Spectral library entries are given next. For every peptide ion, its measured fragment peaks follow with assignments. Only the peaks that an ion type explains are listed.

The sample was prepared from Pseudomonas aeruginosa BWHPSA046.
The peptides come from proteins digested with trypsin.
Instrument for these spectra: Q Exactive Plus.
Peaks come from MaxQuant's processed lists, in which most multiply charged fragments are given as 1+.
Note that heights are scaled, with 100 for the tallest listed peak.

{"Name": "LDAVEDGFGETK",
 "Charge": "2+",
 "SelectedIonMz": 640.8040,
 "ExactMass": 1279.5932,
 "msms": [[102.056, 8, "E immonium"], [120.081, 19, "F immonium"], [129.102, 18, "y1-H2O"], [130.086, 6, "y1-NH3"], [143.118, 27, "int. AV-CO"], [147.113, 12, "y1"], [159.077, 19, "int. DA-CO"], [171.113, 8, "int. AV"], [187.072, 8, "int. DA"], [201.123, 29, "a2"], [229.118, 75, "b2"], [248.160, 9, "y2"], [300.155, 75, "b3"], [391.162, 7, "int. GFGE"], [434.223, 18, "y4"], [581.294, 8, "y5"], [638.313, 38, "y6"], [753.340, 35, "y7"], [864.371, 22, "y8-H2O"], [882.384, 100, "y8"], [981.448, 35, "y9"], [1052.489, 44, "y10"], [1167.508, 19, "y11"]]}
How sure: 0.99